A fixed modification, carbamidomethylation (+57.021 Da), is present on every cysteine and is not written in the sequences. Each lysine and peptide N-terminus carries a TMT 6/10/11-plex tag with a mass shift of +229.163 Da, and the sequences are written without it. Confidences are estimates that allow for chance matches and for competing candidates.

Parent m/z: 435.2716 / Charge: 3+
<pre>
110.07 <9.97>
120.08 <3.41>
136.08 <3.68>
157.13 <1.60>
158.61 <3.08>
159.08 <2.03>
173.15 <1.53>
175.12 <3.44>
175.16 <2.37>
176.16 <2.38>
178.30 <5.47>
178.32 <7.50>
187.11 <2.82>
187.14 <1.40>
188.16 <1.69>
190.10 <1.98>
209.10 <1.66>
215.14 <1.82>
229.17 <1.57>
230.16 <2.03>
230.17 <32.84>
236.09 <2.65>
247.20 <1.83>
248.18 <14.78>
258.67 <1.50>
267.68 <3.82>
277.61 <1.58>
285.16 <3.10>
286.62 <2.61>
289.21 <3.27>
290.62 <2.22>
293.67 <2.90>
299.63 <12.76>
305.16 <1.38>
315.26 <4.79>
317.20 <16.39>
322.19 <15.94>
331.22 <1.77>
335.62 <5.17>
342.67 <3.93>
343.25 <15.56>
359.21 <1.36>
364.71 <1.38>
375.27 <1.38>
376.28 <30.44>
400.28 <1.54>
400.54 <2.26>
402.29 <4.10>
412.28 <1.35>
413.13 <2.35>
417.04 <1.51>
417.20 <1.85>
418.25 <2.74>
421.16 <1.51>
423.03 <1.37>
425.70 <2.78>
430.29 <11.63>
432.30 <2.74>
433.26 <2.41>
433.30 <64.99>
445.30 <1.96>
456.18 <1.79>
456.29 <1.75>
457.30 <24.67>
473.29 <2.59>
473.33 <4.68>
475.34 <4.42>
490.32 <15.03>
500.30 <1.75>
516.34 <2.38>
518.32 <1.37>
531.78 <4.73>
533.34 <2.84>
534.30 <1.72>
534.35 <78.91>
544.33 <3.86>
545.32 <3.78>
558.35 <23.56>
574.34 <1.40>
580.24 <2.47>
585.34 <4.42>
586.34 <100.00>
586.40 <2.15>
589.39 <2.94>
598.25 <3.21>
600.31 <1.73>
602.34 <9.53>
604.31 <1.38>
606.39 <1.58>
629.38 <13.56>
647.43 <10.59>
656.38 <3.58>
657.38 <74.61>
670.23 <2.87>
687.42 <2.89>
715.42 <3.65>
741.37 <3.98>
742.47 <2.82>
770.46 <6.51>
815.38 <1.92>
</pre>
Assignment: INEAITGK
Probability: 99%
Lower-ranked matches: n/a
Mods: only the fixed ones | Chemical formula: C52[13C]8H104N12[15N]2O17 | Calculated mass: 1302.7913 Da | Share of listed intensity explained: 63% | Neutral mass: 1302.793 Da
Peak labels: 376.28 = y(1); 433.30 = y(2); 534.35 = y(3); 267.68 = y(3)²⁺; 647.43 = y(4); 343.25 = b(1); 457.30 = b(2); 586.34 = b(3); 657.38 = b(4); 770.46 = b(5); 516.34 = y(3)-H2O; 258.67 = y(3)-H2O²⁺; 315.26 = a(1); 558.35 = a(3); 629.38 = a(4); 742.47 = a(5); 159.08 = internal-TG; 187.14 = internal-IT-CO; 215.14 = internal-IT; 230.17 = whole tag

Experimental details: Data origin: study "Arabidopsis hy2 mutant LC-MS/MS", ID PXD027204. This one is from Arabidopsis thaliana. The sample: strain: Col-4; material: seedlings; genotype: wild type; medium: half-strength Murashige and Skoog, 1% sucrose, agar; fraction: 5. Enzyme used for proteolysis: trypsin. Fragmentation by HCD; spectra measured on Orbitrap Fusion Lumos.